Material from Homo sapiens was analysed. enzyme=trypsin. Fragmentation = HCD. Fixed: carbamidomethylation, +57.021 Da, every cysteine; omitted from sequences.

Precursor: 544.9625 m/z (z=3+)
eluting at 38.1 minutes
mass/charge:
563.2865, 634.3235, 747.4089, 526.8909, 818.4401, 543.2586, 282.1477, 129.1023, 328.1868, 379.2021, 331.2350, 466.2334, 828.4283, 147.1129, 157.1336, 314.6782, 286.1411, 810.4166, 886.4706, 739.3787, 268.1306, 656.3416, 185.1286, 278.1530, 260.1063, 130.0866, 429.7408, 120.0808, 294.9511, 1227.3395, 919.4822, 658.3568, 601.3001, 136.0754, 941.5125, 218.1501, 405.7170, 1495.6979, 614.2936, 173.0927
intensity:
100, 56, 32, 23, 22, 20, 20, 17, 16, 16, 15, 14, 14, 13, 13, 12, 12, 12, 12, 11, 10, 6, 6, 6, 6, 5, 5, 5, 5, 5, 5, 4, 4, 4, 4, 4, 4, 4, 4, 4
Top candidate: (ac)-MQKEIITLAPSTMK
Reliability: 0.95
Runners-up: none in contention
Mods: acetylation on the N-terminus; Molecular formula: C71H125N17O22S2; Protein: Beta-actin-like protein 2 (ACTBL2, Q562R1); Residues: 314-327; Measured neutral mass: 1631.866 Da; Order taken from the database: M1-T7
Peak annotations:
129.10  y1-18
130.09  y1-17
147.11  y1
157.13  internal LA-28
185.13  internal LA
268.13  internal PST-18
278.15  y2
282.15  y5^2
286.14  internal PST
379.20  y3
466.23  y4
563.29  y5
634.32  y6
747.41  y7
886.47  b7